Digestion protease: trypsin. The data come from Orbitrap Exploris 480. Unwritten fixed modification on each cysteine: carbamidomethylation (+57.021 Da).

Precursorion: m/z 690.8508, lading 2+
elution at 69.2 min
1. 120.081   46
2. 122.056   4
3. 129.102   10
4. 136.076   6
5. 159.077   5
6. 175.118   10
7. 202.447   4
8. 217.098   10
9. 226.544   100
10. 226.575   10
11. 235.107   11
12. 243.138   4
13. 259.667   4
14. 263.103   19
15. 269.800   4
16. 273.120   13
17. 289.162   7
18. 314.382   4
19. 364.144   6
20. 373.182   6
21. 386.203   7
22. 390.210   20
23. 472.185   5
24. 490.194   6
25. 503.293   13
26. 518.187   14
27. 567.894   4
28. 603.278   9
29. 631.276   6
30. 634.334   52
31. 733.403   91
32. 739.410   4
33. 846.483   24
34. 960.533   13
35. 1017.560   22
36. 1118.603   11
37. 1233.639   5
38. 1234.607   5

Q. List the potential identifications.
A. FDTGNIVMITGGR
ID confidence: 0.99
Competing matches: none close

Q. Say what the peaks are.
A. 175.118 y(1) | 289.162 y(3) | 390.210 y(4) | 503.293 y(5) | 634.334 y(6) | 733.403 y(7) | 846.483 y(8) | 960.533 y(9) | 1017.560 y(10) | 1118.603 y(11) | 1233.639 y(12) | 263.103 b(2) | 364.144 b(3) | 373.182 y(4)-NH3 | 518.187 b(5)-NH3 | 631.276 b(6)-NH3 | 235.107 a(2) | 159.077 int TG | 273.120 int TGN | 386.203 int TGNI | 120.081 immonium F

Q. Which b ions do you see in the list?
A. b2 and b3.

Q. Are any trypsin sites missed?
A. Missed sites: 0.